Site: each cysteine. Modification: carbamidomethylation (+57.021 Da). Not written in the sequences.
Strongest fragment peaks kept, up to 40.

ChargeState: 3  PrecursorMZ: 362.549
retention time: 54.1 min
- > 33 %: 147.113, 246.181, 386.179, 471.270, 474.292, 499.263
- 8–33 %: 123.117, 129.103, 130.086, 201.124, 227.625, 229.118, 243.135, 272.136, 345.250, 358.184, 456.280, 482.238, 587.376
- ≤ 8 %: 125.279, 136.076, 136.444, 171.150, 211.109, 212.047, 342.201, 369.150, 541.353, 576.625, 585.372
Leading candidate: RDNLLEVVK
Est. probability: 0.99
Modifications: none
Molecular formula: C47H84N14O15
Calculated mass: 1084.6241 Da
Order not shown by the fragments: R1-D2
Annotated peaks: y1-H2O (129.103); y1-NH3 (130.086); y1 (147.113); EV-CO internal (201.124); EV-H2O internal (211.109); EV internal (229.118); LE internal (243.135); y2 (246.181); b2 (272.136); LEV internal (342.201); y3 (345.250); a3 (358.184); b3-NH3 (369.150); b3 (386.179); y4-H2O (456.280); a4 (471.270); y4 (474.292); b4-NH3 (482.238); b4 (499.263); y5 (587.376)

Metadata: The study's record names Ramazzottius varieornatus and Hypsibius exemplaris. Conditions of this sample: material: storage cells; treatment: starved 48 h. Protein digestion was performed with trypsin. Mass spectrometer Orbitrap Exploris 480, fragmentation HCD.